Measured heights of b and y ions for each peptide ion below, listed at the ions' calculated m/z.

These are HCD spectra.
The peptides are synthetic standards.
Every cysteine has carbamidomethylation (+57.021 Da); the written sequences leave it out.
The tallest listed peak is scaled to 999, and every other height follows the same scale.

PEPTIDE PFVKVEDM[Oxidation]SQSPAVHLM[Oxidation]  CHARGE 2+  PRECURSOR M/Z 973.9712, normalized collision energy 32
<peaks>
1531.746/78 <b14>;
1475.651/98 <y13>;
1376.582/124 <y12>;
1247.539/86 <y11>;
1132.513/85 <y10>;
985.477/189 <y9>;
898.445/86 <y8>;
891.448/70 <b16++>;
851.911/126 <y15++>;
834.906/306 <b15++>;
815.430/345 <b7>;
802.376/207 <y14++>;
770.387/229 <y7>;
700.403/218 <b6>;
683.354/445 <y6>;
571.360/305 <b5>;
472.292/281 <b4>;
416.196/809 <y3>;
344.197/749 <b3>;
279.137/96 <y2>;
245.128/999 <b2>
</peaks>

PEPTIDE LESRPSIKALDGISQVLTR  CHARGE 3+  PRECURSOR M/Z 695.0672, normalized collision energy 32
<peaks>
1172.663/168 <y11>;
1101.626/228 <y10>;
988.542/713 <y9>;
982.568/113 <b9>;
911.531/307 <b8>;
873.515/728 <y8>;
798.441/203 <b15++>;
783.436/478 <b7>;
703.410/999 <y6>;
690.896/98 <b13++>;
670.352/146 <b6>;
616.378/148 <y5>;
605.843/323 <b11++>;
548.330/215 <b10++>;
491.788/277 <b9++>;
486.267/135 <b4>;
243.134/218 <b2>;
175.119/385 <y1>
</peaks>

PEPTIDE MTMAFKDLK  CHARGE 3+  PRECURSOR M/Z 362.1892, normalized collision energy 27
<peaks>
852.465/77 <y7>;
721.424/999 <y6>;
650.387/354 <y5>;
503.319/188 <y4>;
477.260/227 <y8++>;
435.173/13 <b4>;
426.736/259 <y7++>;
413.185/5 <b7++>;
375.224/229 <y3>;
364.136/13 <b3>;
361.216/164 <y6++>;
325.697/48 <y5++>;
260.197/986 <y2>;
252.163/11 <y4++>;
233.095/396 <b2>;
147.113/389 <y1>
</peaks>

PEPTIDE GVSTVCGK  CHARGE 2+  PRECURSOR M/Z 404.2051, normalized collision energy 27
<peaks>
651.313/999 <y6>;
564.281/147 <y5>;
463.233/191 <y4>;
364.165/263 <y3>;
244.129/12 <b3>;
204.134/54 <y2>;
157.097/289 <b2>;
147.113/160 <y1>
</peaks>

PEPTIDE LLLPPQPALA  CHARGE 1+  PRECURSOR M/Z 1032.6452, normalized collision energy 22
<peaks>
943.598/139 <b9>;
830.513/26 <b8>;
806.477/150 <y8>;
759.476/9 <b7>;
693.393/999 <y7>;
662.424/213 <b6>;
596.340/26 <y6>;
534.365/4 <b5>;
437.312/16 <b4>;
371.229/16 <y4>
</peaks>

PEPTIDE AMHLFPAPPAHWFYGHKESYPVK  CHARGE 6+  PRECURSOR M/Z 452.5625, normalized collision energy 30
<peaks>
1207.611/44 <y10>;
923.457/59 <y15++>;
839.412/64 <y13++>;
770.883/94 <y12++>;
768.386/51 <b7>;
722.372/119 <y6>;
678.837/46 <b12++>;
677.843/103 <y11++>;
648.325/296 <y16+++>;
615.974/211 <y15+++>;
604.309/86 <y10++>;
600.296/381 <b5>;
593.329/80 <y5>;
559.944/118 <y13+++>;
522.777/70 <y9++>;
494.267/52 <y8++>;
453.228/420 <b4>;
425.737/35 <y7++>;
403.208/166 <y10+++>;
384.697/32 <b7++>;
349.178/162 <b6++>;
343.234/302 <y3>;
340.144/999 <b3>;
300.652/35 <b5++>;
246.181/114 <y2>;
172.121/92 <y3++>;
147.113/409 <y1>
</peaks>

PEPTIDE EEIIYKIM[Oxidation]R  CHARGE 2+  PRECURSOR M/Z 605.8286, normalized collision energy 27
<peaks>
1081.607/5 <y8>;
1036.538/19 <b8>;
952.565/157 <y7>;
839.481/536 <y6>;
726.397/999 <y5>;
648.324/41 <b5>;
563.333/424 <y4>;
541.307/174 <y8++>;
485.261/164 <b4>;
476.786/771 <y7++>;
435.238/239 <y3>;
420.244/231 <y6++>;
372.177/668 <b3>;
363.702/85 <y5++>;
322.154/87 <y2>;
282.170/9 <y4++>;
259.092/834 <b2>;
175.119/87 <y1>
</peaks>